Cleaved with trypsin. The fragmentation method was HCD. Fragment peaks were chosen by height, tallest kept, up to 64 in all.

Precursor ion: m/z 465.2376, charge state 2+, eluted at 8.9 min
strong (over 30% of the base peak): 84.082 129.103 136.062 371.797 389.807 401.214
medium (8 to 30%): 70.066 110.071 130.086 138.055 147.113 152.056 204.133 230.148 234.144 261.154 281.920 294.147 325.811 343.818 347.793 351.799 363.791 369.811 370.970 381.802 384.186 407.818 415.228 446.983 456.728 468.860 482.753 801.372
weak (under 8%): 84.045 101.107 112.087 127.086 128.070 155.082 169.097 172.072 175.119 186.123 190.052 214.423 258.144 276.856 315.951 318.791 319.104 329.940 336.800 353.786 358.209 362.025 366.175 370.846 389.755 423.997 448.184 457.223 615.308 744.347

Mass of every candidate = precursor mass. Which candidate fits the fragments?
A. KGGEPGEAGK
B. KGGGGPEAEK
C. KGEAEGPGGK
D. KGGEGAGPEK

C

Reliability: 99%
Assignments:
mz,ion
147.113,y1
204.133,y2
261.154,y3
358.209,y4
415.228,y5
615.308,y7
744.347,y8
801.372,y9
186.123,b2
129.103,y1-H2O
130.086,y1-NH3
169.097,b2-NH3
101.107,a1
70.066,immonium P
84.045,immonium E-H2O
84.082,immonium K-NH3